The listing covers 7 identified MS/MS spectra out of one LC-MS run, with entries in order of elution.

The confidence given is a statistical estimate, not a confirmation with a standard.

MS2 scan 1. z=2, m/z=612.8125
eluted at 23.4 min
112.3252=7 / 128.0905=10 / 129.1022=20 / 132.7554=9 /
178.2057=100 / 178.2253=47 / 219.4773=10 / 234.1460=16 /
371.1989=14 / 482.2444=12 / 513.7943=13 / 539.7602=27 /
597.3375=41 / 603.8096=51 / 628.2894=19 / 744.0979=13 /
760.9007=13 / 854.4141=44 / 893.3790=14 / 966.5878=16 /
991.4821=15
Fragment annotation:
234.1460 y2
628.2894 y5
597.3375 b5
854.4141 b7
991.4821 b8
539.7602 b9 2+
129.1022 y1-H2O
603.8096 parent-H2O 2+
Best match: RTLPEPC[+57.0215]HSK
How sure: 0.90
Bonds covered: 4 of 9
Neutral mass: 1223.610 Da

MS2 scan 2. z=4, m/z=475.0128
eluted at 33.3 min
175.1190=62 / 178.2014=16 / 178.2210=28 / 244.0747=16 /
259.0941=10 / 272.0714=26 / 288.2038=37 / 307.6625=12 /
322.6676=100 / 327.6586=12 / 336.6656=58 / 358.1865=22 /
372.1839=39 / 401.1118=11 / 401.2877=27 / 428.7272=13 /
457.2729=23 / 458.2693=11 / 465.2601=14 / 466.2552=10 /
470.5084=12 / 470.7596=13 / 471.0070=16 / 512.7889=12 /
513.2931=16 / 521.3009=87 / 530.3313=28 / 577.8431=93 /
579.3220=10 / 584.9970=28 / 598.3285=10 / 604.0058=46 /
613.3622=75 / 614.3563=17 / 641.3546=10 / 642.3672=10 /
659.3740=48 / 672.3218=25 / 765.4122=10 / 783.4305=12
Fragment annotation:
175.1190 y1
288.2038 y2
457.2729 y7 2+
521.3009 y8 2+
577.8431 y9 2+
613.3622 y10 2+
584.9970 y14 3+
604.0058 y15 3+
672.3218 b6
336.6656 b6 2+
372.1839 b7 2+
428.7272 b8 2+
783.4305 y6-NH3
512.7889 y8-NH3 2+
327.6586 b6-H2O 2+
470.5084 parent-H2O 4+
470.7596 parent-NH3 4+
471.0070 parent-NH3 4+ iso1
Best match: SGFRSHALQLNNRQIR
How sure: 0.99
Bonds covered: 8 of 15
Neutral mass: 1896.022 Da

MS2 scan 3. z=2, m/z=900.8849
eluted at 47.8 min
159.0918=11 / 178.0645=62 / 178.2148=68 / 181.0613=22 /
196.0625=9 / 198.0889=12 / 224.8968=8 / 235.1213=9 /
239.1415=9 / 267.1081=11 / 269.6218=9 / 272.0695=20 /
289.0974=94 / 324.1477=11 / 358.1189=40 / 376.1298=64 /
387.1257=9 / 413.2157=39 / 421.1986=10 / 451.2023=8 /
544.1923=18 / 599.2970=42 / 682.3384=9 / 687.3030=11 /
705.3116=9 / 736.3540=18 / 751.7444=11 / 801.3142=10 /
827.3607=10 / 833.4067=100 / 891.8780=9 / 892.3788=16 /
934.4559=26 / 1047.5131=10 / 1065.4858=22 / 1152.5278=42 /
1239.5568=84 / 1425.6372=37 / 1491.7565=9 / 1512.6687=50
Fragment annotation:
413.2157 y3
599.2970 y4
736.3540 y5
833.4067 y6
934.4559 y7
1065.4858 y8
1152.5278 y9
1239.5568 y10
1425.6372 y11
1512.6687 y12
289.0974 b2
376.1298 b3
272.0695 b2-NH3
358.1189 b3-H2O
891.8780 parent-H2O 2+
892.3788 parent-NH3 2+
235.1213 int(PH)
267.1081 int(HE)
324.1477 int(HW)
421.1986 int(PHW)
687.3030 int(PHWHE)
159.0918 imm. W
Best match: C[+57.0215]QSWSSMTPHWHEK
How sure: 0.99
Bonds covered: 10 of 13
Source protein: Plasminogen (PLG, P12545)
Protein positions: 398-411
Neutral mass: 1799.755 Da

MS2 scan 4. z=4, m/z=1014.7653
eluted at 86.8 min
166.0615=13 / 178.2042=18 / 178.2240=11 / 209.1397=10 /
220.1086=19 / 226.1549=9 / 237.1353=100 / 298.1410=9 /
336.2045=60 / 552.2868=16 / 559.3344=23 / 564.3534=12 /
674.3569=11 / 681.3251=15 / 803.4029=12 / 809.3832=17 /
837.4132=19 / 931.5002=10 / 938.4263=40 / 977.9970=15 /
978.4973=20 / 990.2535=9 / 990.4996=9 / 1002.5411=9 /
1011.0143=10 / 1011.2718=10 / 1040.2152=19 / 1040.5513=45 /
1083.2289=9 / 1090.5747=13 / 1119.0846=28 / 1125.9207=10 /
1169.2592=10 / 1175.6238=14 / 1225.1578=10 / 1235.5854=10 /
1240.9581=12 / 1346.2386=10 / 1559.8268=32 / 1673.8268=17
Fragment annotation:
559.3344 y5
674.3569 y6
803.4029 y7
931.5002 y8
1002.5411 y9
1673.8268 y16
837.4132 y16 2+
977.9970 y19 2+
1090.5747 y21 2+
1119.0846 y22 2+
1175.6238 y23 2+
1225.1578 y24 2+
1559.8268 y30 2+
1040.2152 y30 3+
1083.2289 y31 3+
1125.9207 y33 3+
1240.9581 y36 3+
237.1353 b2
336.2045 b3
552.2868 b5
681.3251 b6
809.3832 b8
938.4263 b9
978.4973 b19-H2O 2+
209.1397 a2
226.1549 int(PK)
298.1410 int(AEP)
1040.5513 y30 3+ iso1
Best match: VHVSEEGAEPEAMLQVLGPKPALPAGTEDTAKEDAANRK
How sure: 0.90
Bonds covered: 17 of 38
Neutral mass: 4055.032 Da

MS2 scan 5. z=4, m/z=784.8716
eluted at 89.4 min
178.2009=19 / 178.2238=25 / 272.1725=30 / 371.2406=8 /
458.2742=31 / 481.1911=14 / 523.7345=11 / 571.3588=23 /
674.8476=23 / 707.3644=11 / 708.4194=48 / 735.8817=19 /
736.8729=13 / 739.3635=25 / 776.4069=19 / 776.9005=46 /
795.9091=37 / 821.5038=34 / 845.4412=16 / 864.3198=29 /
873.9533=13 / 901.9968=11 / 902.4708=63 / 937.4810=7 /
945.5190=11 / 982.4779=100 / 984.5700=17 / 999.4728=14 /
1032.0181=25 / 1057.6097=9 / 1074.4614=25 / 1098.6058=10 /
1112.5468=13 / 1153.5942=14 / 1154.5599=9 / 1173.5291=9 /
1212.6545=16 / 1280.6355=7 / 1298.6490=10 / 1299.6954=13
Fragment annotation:
674.8476 y13 2+
739.3635 y14 2+
795.9091 y15 2+
845.4412 y16 2+
873.9533 y17 2+
902.4708 y18 2+
982.4779 y19 2+
1032.0181 y20 2+
864.3198 b9
481.1911 b10 2+
1074.4614 b11
1173.5291 b12
Best match: DSC[+57.0215]KGDSGGPLVC[+57.0215]GGVLEGVVTSGSRVC[+57.0215]GNR
How sure: 0.90
Bonds covered: 10 of 30
Source protein: Complement factor D (CFD, F6YBP7)
Protein positions: 209-239
Neutral mass: 3135.457 Da

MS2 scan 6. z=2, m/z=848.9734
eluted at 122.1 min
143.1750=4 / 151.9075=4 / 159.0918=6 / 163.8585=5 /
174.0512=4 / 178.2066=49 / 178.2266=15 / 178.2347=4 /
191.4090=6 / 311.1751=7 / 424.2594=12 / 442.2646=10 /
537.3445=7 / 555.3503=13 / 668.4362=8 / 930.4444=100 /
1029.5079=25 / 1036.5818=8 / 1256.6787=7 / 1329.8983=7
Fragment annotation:
930.4444 y8
1029.5079 y9
442.2646 b5
555.3503 b6
668.4362 b7
424.2594 b5-H2O
537.3445 b6-H2O
Best match: GIISALLVPPETEETK
How sure: 0.90
Bonds covered: 4 of 15
Neutral mass: 1695.932 Da

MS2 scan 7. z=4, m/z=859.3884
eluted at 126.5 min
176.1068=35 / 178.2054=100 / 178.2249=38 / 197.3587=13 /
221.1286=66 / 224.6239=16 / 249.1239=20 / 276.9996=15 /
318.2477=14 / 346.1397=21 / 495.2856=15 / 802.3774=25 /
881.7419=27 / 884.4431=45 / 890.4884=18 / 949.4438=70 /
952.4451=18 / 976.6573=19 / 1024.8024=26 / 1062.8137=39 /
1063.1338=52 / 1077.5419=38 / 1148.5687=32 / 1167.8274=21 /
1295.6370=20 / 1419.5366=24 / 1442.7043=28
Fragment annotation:
802.3774 y6
949.4438 y7
1077.5419 y8
1148.5687 y9
1295.6370 y10
1442.7043 y11
884.4431 y14 2+
952.4451 y23 3+
1062.8137 y26 3+
249.1239 b2
346.1397 b3-H2O
221.1286 a2
Best match: FTDSENVC[+57.0215]QERDADPDIFFAKFTFEYSR
How sure: 0.90
Bonds covered: 9 of 27
Neutral mass: 3433.524 Da

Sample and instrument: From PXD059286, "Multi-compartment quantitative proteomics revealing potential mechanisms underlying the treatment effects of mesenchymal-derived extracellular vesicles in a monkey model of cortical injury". The sample was obtained from Macaca mulatta. The enzyme used for digestion was trypsin. Note that the data were acquired on Orbitrap Fusion Lumos with HCD fragmentation.